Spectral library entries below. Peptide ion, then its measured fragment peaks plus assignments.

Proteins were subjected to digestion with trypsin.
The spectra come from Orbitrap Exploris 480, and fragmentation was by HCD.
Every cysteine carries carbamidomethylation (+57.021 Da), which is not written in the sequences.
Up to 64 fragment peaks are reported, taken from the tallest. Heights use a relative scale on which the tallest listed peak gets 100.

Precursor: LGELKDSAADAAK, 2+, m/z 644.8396
[627.364 100]  [129.102 98] [y1-H2O]
[300.155 97] [b3]  [748.346 88] [y8]
[175.119 81]  [876.439 64] [y9]
[147.112 52] [y1]  [386.223 45]
[588.303 43] [y12^2+]  [171.112 42] [b2]
[218.149 38] [y2]  [357.195 36]
[385.218 36]  [289.187 35] [y3]
[610.336 34]  [242.150 33]
[356.192 30]  [633.319 30] [y7]
[989.524 29] [y10]  [1000.494 27] [b10]
[130.086 26] [y1-NH3]  [495.265 25] [y10^2+]
[626.377 23]  [470.280 22]
[438.724 20] [y9^2+]  [413.238 17] [b4]
[228.134 16]  [242.186 16] [LK internal]
[200.139 16] [y2-H2O]  [158.092 16]
[730.337 14] [y8-H2O]  [1071.531 13] [b11]
[500.749 13] [b10^2+]  [442.284 13]
[187.071 12] [GE internal]  [609.352 12]
[272.160 12] [a3]  [602.369 12]
[514.278 11]  [636.337 11]
[404.214 11] [y4]  [402.243 10]
[1142.570 10] [b12]  [814.428 10] [b8]
[546.292 10] [y6]  [369.196 10]
[551.281 10] [y11-H2O^2+ 13C]  [1175.583 9] [y12]
[225.123 9]  [559.788 9] [y11^2+]
[659.297 9]  [272.178 9]
[289.205 9]  [271.176 9] [y3-H2O]
[131.117 9]  [475.247 8] [y5]
[550.781 8] [y11-H2O^2+]  [982.475 8] [b10-H2O]
[602.240 7]  [638.348 7] [b6-H2O]
[368.192 7]  [887.416 7]
[385.244 7] [a4]  [635.831 7] [prec-H2O^2+]
Confidence: very strong, 99%

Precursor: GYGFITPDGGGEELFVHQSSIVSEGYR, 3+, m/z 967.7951
[1132.033 100] [y21^2+]  [1182.557 44] [y22^2+]
[1262.613 40] [y11]  [278.113 34] [b3]
[120.081 31] [Imm-F]  [397.186 28] [a4]
[1025.993 26] [y19^2+]  [641.373 26]
[997.492 23] [y9]  [644.352 23]
[374.148 22]  [464.250 21]
[1361.679 20] [y12]  [136.075 20] [Imm-Y]
[1125.546 20] [y10]  [226.119 20]
[260.107 18]  [425.181 17] [b4]
[1508.751 16] [y13]  [1266.610 16]
[510.270 15]  [193.097 15] [a2]
[1239.100 14] [y23^2+]  [526.230 13]
[221.092 13] [b2]  [1083.511 12] [y20^2+]
[110.071 12] [Imm-H]  [129.102 12]
[175.119 11] [y1]  [357.176 11]
[395.203 11] [y3]  [1124.037 10]
[710.344 10] [y6]  [215.139 9] [IT internal]
[230.113 9]  [611.321 9] [a6]
[204.087 9]  [1594.798 9]
[1138.517 9]  [854.416 9]
[325.188 9]  [1207.593 9]
[1053.507 8]  [1189.555 8]
[755.027 8]  [1174.048 8] [y22-NH3^2+]
[1366.661 8]  [177.102 8]
[508.218 8]  [788.710 7]
[755.700 7]  [611.269 7]
[639.314 7] [b6]  [1123.024 7] [y21-H2O^2+]
[875.401 7]  [621.304 7] [b6-H2O]
[427.216 7] [ITPD internal]  [959.985 7]
[1152.570 7]  [1365.698 7]
[642.236 7]  [631.812 7] [y11^2+]
[203.103 6]  [911.468 6]
Confidence: very strong, 99%